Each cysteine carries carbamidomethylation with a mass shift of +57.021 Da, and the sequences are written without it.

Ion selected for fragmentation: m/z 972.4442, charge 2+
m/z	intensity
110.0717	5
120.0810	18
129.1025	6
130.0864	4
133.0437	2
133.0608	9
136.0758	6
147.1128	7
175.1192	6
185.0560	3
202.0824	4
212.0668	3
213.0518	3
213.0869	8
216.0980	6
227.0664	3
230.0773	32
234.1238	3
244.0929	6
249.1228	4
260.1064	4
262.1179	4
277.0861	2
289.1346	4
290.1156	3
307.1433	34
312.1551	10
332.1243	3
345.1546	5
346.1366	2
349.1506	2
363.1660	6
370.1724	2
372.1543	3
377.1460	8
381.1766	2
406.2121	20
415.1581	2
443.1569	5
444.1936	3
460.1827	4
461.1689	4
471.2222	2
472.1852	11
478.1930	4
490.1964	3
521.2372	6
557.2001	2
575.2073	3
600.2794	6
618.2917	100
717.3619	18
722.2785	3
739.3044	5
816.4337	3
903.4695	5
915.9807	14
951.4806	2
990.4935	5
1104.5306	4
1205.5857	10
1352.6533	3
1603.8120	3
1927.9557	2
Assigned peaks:
147.1128 → y1
307.1433 → y2
406.2121 → y3
521.2372 → y4
618.2917 → y5
717.3619 → y6
816.4337 → y7
903.4695 → y8
990.4935 → y9
1104.5306 → y10
1205.5857 → y11
1352.6533 → y12
230.0773 → b2
377.1460 → b3
478.1930 → b4
739.3044 → b6
129.1025 → y1-18
130.0864 → y1-17
289.1346 → y2-18
290.1156 → y2-17
600.2794 → y5-18
212.0668 → b2-18
213.0518 → b2-17
460.1827 → b4-18
461.1689 → b4-17
575.2073 → b5-17
722.2785 → b6-17
202.0824 → a2
349.1506 → a3
213.0869 → PD internal
216.0980 → TN internal
234.1238 → NF-28 internal
249.1228 → FT internal
260.1064 → VC internal
262.1179 → NF internal
312.1551 → VPD internal
345.1546 → NFT-18 internal
363.1660 → NFT internal
472.1852 → PDVC internal
120.0810 → imm F
133.0437 → imm C(cam)
Proposed peptides:
#1 DNFTNFTNSSVVPDVCK (99%)
Monoisotopic mass: 1942.8731 Da
Error: +0.4 ppm
Bonds covered: 15 of 16
Precursor neutral mass: 1942.874 Da
Residues the ladder does not order: D1-N2

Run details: The study's record names Spodoptera frugiperda and Trichoplusia ni. Sample details: strain: Sf21; material: cells; extract: tryptic peptides, high pH reversed-phase prefractionated; method: MaxQuant Andromeda peak list, HCD FTMS. The peptides come from proteins digested with trypsin. These are deconvoluted peaks, so an ion of higher charge, the precursor included, can appear at its 1+ m/z.